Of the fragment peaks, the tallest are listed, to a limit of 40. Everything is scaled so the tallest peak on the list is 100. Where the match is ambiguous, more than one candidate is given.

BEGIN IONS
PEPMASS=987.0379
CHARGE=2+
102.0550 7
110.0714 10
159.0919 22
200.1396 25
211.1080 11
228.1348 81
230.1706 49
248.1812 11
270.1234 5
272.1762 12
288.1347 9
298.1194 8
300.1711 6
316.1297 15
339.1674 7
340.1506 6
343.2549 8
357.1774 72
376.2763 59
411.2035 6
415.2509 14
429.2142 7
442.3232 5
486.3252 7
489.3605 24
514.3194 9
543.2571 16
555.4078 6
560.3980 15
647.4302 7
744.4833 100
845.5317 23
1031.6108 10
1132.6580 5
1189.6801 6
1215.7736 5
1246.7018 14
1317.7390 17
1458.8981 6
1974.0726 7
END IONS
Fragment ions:
  376.2763 y1 +K[TMT6plex]
  489.3605 y2 +L
  560.3980 y3 +A
  647.4302 y4 +S
  744.4833 y5 +P
  845.5317 y6 +T
  1031.6108 y7 +W
  1132.6580 y8 +T
  1189.6801 y9 +G
  1246.7018 y10 +G
  1317.7390 y11 +A
  228.1348 b2 +NL
  357.1774 b3 +E
  543.2571 b4 +W
  211.1080 b2-NH3
  339.1674 b3-H2O
  340.1506 b3-NH3
  200.1396 a2
  270.1234 int. TW-H2O
  272.1762 int. WI-CO
  288.1347 int. TW
  298.1194 int. EW-H2O
  300.1711 int. WI
  316.1297 int. EW
  411.2035 int. LEW-H2O
  429.2142 int. LEW
  102.0550 E immonium
  159.0919 W immonium
  230.1706 tag ion
Top hit: NLEWIAGGTWTPSALK[TMT6plex]
Probability: 99%
Modified residues: a TMT 6/10/11-plex tag on K16
Monoisotopic mass: 1972.0621 Da
Error: -0.4 ppm
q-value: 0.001
Measured neutral mass: 1972.061 Da

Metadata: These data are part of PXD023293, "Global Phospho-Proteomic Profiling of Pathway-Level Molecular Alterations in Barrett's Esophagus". Sample from Homo sapiens. Conditions of this sample: material: esophageal biopsy; multiplexed: Barrett's esophagus, paired adjacent normal and non-Barrett's control biopsies. Protease used: trypsin. Instrument: Q Exactive HF-X. Fragment m/z values are singly charged equivalents where a charge could be assigned, and as recorded otherwise.